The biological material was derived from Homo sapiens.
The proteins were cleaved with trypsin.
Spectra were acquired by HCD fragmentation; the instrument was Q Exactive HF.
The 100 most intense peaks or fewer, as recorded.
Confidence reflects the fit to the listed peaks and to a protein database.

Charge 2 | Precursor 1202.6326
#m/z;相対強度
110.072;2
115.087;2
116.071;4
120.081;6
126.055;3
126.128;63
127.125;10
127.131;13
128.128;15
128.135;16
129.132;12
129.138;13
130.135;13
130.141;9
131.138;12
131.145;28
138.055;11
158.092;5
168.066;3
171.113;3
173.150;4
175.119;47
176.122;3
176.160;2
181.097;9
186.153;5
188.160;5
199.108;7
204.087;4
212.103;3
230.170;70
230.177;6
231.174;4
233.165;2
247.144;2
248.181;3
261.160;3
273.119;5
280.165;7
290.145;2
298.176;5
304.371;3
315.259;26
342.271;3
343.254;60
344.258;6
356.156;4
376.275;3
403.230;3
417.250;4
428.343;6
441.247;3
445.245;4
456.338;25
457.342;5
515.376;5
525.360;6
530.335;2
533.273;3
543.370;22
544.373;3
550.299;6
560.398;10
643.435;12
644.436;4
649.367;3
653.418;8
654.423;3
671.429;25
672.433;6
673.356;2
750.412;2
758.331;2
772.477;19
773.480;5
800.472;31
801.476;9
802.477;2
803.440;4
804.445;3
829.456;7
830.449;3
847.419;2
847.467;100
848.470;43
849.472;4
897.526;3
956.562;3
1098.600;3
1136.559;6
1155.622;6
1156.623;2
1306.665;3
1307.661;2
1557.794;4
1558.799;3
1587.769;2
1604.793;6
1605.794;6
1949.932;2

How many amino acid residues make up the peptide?
Residue count: 20.

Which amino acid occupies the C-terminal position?
Arginine [R].

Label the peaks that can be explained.
y1 +R at 175.119 | y2 +D at 290.145 | y3 +L at 403.230 | y4 +F at 550.299 | y5 +V at 649.367 | y6 +T at 750.412 | y7 +P at 847.467 | y10 +SSD at 1136.559 | y12 +GI at 1306.665 | y15 +PSN at 1604.793 | b1 +[TMT6plex]-L at 343.254 | b2 +L at 456.338 | b3 +S at 543.370 | b4 +Q at 671.429 | b5 +E at 800.472 | b6 +P at 897.526 | b8 +SN at 1098.600 | b9 +G at 1155.622 | b13 at 1557.794 | y1-NH3 at 158.092 | y2-NH3 at 273.119 | y4-NH3 at 533.273 | y7-H2O at 829.456 | y7-NH3 at 830.449 | y15-NH3 at 1587.769 | b3-H2O at 525.360 | b4-H2O at 653.418 | a1 at 315.259 | a2 at 428.343 | a3 at 515.376 | a4 at 643.435 | a5 at 772.477 | int(GI) at 171.113 | int(PT-H2O) at 181.097 | int(PT) at 199.108 | int(FL-CO) at 233.165 | int(VF) at 247.144 | int(FL) at 261.160 | int(PTV-H2O) at 280.165 | int(PTV) at 298.176 | int(PSNG) at 356.156 | int(PTVF) at 445.245 | int(PTVFLD) at 673.356 | imm F at 120.081 | cleaved tag at 230.170 | reporter at 126.128 | reporter at 127.125 | reporter at 127.131 | reporter at 128.128 | reporter at 128.135 | reporter at 129.132 | reporter at 129.138 | reporter at 130.135 | reporter at 130.141 | reporter at 131.138 | reporter at 131.145 | y1 iso1 at 176.122 | cleaved tag iso1 at 231.174 | b1 iso1 at 344.258 | b2 iso1 at 457.342 | b3 iso1 at 544.373 | a4 iso1 at 644.436 | b4-H2O iso1 at 654.423 | b4 iso1 at 672.433 | a5 iso1 at 773.480 | b5 iso1 at 801.476 | b5 iso2 at 802.477 | y7 iso1 at 848.470 | y7 iso2 at 849.472 | b9 iso1 at 1156.623 | y12 iso1 at 1307.661 | b13 iso1 at 1558.799 | y15 iso1 at 1605.794

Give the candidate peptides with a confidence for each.
1) [TMT6plex]-LLSQEPSNGISSDPTVFLDR: high

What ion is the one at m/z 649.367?
mz=649.367; ion=y5; description=the last 5 residues (VFLDR), charge 1+

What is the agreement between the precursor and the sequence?
Against the calculated m/z of 1202.6315, the error is +0.9 ppm.